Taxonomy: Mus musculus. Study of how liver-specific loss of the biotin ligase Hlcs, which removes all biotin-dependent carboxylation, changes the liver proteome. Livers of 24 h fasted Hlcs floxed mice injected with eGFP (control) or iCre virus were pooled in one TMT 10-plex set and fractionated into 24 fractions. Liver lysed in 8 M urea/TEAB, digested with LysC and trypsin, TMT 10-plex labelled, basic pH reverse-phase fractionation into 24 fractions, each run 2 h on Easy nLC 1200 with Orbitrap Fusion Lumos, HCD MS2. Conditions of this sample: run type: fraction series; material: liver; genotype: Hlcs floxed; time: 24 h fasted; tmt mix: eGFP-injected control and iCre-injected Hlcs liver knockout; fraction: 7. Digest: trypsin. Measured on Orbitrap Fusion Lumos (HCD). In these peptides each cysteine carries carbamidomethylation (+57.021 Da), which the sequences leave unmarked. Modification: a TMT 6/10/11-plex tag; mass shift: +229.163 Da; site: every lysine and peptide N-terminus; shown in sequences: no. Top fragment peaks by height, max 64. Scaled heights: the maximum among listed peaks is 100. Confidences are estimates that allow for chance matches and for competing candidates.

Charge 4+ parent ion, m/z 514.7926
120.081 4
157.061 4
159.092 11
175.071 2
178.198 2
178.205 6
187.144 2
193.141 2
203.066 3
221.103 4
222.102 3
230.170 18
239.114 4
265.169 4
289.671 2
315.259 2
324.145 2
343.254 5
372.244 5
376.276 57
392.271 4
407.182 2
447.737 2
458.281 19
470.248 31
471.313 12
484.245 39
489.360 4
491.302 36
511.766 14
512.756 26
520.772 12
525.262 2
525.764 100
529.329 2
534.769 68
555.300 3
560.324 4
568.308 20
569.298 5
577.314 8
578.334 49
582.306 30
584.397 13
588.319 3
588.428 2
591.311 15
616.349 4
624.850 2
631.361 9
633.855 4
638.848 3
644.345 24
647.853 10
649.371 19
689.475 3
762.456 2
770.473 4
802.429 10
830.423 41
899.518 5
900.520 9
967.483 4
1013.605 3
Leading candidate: IN(deam)GEWHTIILASDK [99%]
Modifications: deamidation on N2 | Calculated monoisotopic mass: 2055.1406 Da | Precursor mass error: +0.3 ppm | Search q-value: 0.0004 | Neutral mass: 2055.141 Da
Assignments:
ion	m/z
b7-H2O++	525.764
b7++	534.769
y1	376.276
y3	578.334
b5	830.423
b6++	484.245
y2	491.302
b8-H2O++	582.306
b4	644.345
b2	458.281
y4	649.371
tag ion	230.170
b8++	591.311
immonium W	159.092
b9++	647.853
a5	802.429
y4-H2O	631.361
b1	343.254
int(HT-H2O)	221.103
int(HT)	239.114
b6	967.483
y3-H2O	560.324
a4	616.349
b9-H2O++	638.848
int(SD)	203.066
int(SD-CO)	175.071
a1	315.259
y5	762.456
y3++	289.671
int(WH)	324.145